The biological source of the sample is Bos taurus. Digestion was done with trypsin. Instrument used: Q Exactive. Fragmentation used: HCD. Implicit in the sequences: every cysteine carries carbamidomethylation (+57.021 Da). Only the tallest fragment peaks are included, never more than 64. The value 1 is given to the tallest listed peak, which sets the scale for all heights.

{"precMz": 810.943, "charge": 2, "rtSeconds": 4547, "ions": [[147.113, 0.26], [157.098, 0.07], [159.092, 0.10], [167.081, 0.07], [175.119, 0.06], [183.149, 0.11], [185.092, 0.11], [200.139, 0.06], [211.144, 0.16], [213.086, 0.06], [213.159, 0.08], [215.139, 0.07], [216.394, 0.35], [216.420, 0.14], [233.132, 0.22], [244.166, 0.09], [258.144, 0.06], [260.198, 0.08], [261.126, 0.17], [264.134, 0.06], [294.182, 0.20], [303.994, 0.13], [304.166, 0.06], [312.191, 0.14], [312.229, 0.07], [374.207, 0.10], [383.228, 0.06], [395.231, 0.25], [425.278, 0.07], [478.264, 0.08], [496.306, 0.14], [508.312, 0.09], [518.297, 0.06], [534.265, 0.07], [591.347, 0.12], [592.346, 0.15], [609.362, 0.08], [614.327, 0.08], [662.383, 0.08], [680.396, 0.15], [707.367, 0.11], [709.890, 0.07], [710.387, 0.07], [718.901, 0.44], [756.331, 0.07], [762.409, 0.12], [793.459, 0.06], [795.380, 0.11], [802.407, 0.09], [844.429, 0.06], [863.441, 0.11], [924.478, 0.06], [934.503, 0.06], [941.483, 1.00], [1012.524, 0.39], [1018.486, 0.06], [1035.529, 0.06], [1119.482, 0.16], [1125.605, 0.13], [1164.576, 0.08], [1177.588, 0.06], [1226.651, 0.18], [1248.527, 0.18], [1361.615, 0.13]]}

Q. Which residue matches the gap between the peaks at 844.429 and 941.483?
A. Difference 97.054, in line with proline (P) (residue mass 97.053).

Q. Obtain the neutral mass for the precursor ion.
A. Computed: 1619.871 Da. Method: (m/z − 1.00728) × 2.

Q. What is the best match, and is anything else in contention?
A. PSPLTLAPHDFANIK
Confidence in the match: 99%

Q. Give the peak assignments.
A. y8 = 941.483, y13++ = 718.901, y9 = 1012.524, y1 = 147.113, b4 = 395.231, internal PLT-H2O = 294.182, y11 = 1226.651, internal PL = 211.144, y5 = 592.346, b7 = 680.396, internal PLT = 312.191, y10 = 1125.605, b6-H2O = 591.347, y14++ = 762.409, y6 = 707.367, internal PL-CO = 183.149, b2 = 185.092, b7-H2O = 662.383, b5-H2O = 478.264, y2 = 260.198, b6 = 609.362, y13-NH3++ = 710.387, internal LT = 215.139, y13-H2O++ = 709.890, a2 = 157.098, internal PLTL = 425.278, b2-H2O = 167.081, y7 = 844.429, b3-H2O = 264.134, internal TLAP = 383.228

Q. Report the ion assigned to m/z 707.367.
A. At m/z 707.367: y6, corresponding to the last 6 residues (DFANIK), charge 1+.